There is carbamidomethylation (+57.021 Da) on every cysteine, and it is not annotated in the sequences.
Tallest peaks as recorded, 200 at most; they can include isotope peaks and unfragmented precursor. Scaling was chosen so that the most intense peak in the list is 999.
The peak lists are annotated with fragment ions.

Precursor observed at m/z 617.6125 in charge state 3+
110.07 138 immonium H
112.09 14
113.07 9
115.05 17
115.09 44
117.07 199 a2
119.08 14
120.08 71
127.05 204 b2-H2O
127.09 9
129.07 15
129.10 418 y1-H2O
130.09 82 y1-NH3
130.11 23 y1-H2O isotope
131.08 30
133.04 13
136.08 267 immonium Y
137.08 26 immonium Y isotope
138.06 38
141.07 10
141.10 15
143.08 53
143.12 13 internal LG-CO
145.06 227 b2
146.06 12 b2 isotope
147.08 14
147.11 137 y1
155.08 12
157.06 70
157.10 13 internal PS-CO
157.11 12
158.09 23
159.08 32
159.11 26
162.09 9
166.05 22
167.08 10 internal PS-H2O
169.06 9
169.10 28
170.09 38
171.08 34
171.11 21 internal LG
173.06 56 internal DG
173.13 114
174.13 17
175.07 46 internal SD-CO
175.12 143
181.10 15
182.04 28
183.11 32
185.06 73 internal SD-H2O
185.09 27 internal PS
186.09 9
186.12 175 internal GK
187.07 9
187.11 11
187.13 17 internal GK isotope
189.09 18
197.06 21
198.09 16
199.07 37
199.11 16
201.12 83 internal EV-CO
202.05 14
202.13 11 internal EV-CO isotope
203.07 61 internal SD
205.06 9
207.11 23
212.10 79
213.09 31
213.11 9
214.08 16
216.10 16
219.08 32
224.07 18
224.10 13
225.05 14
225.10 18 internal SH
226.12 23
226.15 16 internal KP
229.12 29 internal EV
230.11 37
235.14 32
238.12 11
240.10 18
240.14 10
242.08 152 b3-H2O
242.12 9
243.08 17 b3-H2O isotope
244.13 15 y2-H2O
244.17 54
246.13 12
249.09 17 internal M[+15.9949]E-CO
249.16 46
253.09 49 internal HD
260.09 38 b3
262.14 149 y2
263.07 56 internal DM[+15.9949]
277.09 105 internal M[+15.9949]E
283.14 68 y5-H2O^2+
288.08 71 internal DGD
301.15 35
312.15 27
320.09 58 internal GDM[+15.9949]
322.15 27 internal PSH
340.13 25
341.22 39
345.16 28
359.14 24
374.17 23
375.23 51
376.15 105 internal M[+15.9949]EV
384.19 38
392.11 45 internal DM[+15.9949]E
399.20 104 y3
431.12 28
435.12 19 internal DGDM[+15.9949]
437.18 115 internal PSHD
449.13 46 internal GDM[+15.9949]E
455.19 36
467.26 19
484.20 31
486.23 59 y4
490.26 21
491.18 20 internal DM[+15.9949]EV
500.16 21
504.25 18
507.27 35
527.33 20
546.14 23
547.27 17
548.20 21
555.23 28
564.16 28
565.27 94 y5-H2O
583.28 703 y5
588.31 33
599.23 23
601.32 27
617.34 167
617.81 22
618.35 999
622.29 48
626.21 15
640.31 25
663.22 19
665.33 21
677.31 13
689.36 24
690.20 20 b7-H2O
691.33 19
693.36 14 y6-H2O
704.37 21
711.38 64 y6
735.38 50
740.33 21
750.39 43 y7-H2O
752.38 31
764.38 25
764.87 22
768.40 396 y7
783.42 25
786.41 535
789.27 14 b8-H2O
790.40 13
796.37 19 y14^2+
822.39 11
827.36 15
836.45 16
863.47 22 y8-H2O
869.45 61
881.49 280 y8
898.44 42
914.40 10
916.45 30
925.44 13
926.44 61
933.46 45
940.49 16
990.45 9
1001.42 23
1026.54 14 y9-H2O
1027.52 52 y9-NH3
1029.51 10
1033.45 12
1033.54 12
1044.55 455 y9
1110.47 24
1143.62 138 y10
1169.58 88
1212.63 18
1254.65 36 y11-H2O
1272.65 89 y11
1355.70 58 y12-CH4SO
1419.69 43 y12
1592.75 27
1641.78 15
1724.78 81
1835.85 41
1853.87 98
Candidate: GSDGDM[+15.9949]EVYLGKPSHDK
ID confidence: high
Also possible: n/a
Molecular formula: C77H119N21O30S
Calculated monoisotopic mass: 1849.8152 Da
Matched intensity: 54%
Bonds covered: 14 of 16
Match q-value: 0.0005
Order taken from the database: G1-S2, G4-D5

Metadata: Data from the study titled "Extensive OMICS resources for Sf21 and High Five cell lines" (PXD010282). Species listed for the study: Spodoptera frugiperda and Trichoplusia ni. Recorded for this sample: strain: Sf21; material: cells; extract: tryptic peptides, high pH reversed-phase prefractionated; method: MaxQuant Andromeda peak list, HCD FTMS. Proteins were proteolysed with trypsin. Fragment peaks have been charge-reduced to 1+ wherever their charge could be determined.